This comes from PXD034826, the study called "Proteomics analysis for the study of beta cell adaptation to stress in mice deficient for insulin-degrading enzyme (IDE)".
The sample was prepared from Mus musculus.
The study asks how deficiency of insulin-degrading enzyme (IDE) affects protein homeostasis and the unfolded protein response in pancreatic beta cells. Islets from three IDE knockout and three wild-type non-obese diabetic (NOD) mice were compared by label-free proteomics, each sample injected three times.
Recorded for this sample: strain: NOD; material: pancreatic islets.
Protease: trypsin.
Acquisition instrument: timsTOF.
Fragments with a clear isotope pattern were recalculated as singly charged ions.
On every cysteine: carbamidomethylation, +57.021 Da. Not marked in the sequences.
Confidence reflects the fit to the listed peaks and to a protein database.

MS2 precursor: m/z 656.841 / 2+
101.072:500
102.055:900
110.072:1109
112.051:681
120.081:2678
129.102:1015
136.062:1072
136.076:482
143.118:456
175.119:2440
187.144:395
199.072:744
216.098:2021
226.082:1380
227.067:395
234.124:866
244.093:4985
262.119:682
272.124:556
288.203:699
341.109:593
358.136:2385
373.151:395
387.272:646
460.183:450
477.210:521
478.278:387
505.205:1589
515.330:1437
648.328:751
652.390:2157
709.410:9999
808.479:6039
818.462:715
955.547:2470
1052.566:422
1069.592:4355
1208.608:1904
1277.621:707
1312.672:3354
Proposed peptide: NENFVGHQVLR
Est. probability: 99%
Mods: none | Calculated monoisotopic mass: 1311.6684 Da | Matched intensity: 85% | Bonds covered: 9 of 10 | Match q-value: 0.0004 | From protein: Carboxypeptidase A1 (Cpa1, Q7TPZ8) | Taxon: Mus musculus | Cleavage: one end was not made by the enzyme | Residues whose order the peaks leave open: N1-E2
Peak assignments: 175.119 y_1; 288.203 y_2; 387.272 y_3; 515.330 y_4; 652.390 y_5; 709.410 y_6; 808.479 y_7; 955.547 y_8; 478.278 y_8++; 1069.592 y_9; 244.093 b_2; 358.136 b_3; 505.205 b_4; 1052.566 y_9-NH3; 226.082 b_2-H2O; 227.067 b_2-NH3; 341.109 b_3-NH3; 216.098 a_2; 477.210 a_4; 648.328 p-NH3++; 1312.672 p; 234.124 NF-CO internal; 262.119 NF internal; 101.072 immonium Q; 102.055 immonium E; 110.072 immonium H; 120.081 immonium F